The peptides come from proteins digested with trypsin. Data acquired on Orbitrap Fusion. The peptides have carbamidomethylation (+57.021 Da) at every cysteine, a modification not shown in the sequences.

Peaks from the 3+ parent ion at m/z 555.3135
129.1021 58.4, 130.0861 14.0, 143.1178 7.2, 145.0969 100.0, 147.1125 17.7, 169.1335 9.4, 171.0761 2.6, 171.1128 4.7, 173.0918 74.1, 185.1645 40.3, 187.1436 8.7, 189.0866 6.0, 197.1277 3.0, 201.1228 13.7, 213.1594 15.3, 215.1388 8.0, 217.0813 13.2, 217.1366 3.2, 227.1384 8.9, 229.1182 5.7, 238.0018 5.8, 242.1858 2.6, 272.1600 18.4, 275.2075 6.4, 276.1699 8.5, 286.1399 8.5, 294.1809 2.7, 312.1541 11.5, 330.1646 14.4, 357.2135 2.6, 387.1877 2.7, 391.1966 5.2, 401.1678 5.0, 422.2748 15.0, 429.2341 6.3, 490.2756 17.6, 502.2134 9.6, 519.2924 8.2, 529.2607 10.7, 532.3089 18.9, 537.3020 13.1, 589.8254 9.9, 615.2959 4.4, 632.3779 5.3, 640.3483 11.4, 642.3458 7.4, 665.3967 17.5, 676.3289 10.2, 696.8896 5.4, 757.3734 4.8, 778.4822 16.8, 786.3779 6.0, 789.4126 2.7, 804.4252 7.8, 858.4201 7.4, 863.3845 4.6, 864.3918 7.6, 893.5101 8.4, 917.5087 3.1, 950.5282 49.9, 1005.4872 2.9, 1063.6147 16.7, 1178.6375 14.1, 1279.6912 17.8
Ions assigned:
* 145.0969 = a2
* 173.0918 = b2
* 129.1021 = y1-H2O
* 950.5282 = y8
* 185.1645 = internal VI-CO
* 532.3089 = y9^2
* 272.1600 = b3
* 1279.6912 = y11
* 147.1125 = y1
* 665.3967 = y5
* 778.4822 = y6
* 1063.6147 = y9
* 213.1594 = internal VI
* 422.2748 = y3
* 330.1646 = internal ITD
* 1178.6375 = y10
* 130.0861 = y1-NH3
* 201.1228 = internal DI-CO
* 217.0813 = internal TD
* 537.3020 = y4
* 312.1541 = internal ITD-H2O
* 640.3483 = y11^2
* 589.8254 = y10^2
* 187.1436 = internal IT-CO
* 286.1399 = internal DIG
* 276.1699 = internal FK
* 893.5101 = y7
* 519.2924 = y4-H2O
* 215.1388 = internal IT
* 143.1178 = internal AV-CO
* 275.2075 = y2
* 429.2341 = internal VITD
* 189.0866 = internal TD-CO
* 229.1182 = internal DI
* 696.8896 = y12^2
* 391.1966 = internal KDF
* 401.1678 = internal DIGD
* 171.1128 = internal AV
* 197.1277 = internal IT-H2O
* 387.1877 = internal TDIG
* 242.1858 = internal IK
* 357.2135 = internal DIK
Candidates:
- TAVITDIGDIKDFKK [99%]
Chemical formula: C75H126N18O24
Precursor mass error: -0.3 ppm
Neutral mass: 1662.919 Da
Order not shown by the fragments: T1-A2